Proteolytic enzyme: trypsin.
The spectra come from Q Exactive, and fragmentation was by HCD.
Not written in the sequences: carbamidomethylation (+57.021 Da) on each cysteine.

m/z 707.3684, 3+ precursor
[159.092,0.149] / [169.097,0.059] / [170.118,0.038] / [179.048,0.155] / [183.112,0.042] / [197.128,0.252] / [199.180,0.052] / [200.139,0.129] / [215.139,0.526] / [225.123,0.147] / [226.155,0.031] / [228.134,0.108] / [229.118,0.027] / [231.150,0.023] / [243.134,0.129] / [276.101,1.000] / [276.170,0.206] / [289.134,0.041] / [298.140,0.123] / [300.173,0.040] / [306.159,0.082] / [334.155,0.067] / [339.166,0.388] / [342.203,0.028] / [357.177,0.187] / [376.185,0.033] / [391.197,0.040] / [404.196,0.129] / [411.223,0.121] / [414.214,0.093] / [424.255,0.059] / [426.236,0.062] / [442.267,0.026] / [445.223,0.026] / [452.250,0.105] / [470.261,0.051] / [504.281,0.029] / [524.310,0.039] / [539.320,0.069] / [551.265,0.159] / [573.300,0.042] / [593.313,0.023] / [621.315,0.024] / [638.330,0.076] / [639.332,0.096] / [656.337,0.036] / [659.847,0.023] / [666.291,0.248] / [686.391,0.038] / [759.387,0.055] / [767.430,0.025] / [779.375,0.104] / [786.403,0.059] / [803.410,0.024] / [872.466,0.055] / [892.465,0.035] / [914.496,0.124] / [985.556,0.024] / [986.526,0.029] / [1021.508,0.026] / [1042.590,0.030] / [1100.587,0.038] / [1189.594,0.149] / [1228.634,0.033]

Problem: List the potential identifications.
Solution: EINLWFKPAELIDFKPC - 99%

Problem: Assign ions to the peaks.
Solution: y2 276.101, a2 215.139, b3-H2O 339.166, y5 666.291, int FK 276.170, b3 357.177, y4 551.265, y1 179.048, W immonium 159.092, y10 1189.594, b2-H2O 225.123, b2 243.134, int IN-CO 200.139, y3 404.196, int PAE 298.140, int PAEL 411.223, int IN 228.134, b4-H2O 452.250, y6 779.375, int PAELID 639.332, int NLW 414.214, int WF-CO 306.159, b5-H2O 638.330, int WF 334.155, int KPAE 426.236, int PA 169.097, b4 470.261, int LW 300.173, int DFK 391.197, int PAELI 524.310, b5 656.337, y7 892.465, int IDF 376.185, b10 1228.634, int KP 226.155, int IDFK 504.281, int LID 342.203, int ID 229.118, a4 442.267, y8 1021.508, b6 803.410

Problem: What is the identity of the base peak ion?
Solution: The m/z 276.101 peak is y2, meaning the last 2 residues (PC), charge 1+.

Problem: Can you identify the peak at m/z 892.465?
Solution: It is y7 at m/z 892.465: the last 7 residues (LIDFKPC), charge 1+.

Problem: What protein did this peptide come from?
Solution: Nucleoside diphosphate kinase (NME2, A0A674GK92), residues 302 to 318; number of other genes with the same peptide: 2.

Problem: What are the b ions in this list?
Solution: b2, b3, b4, b5, b6 and b10.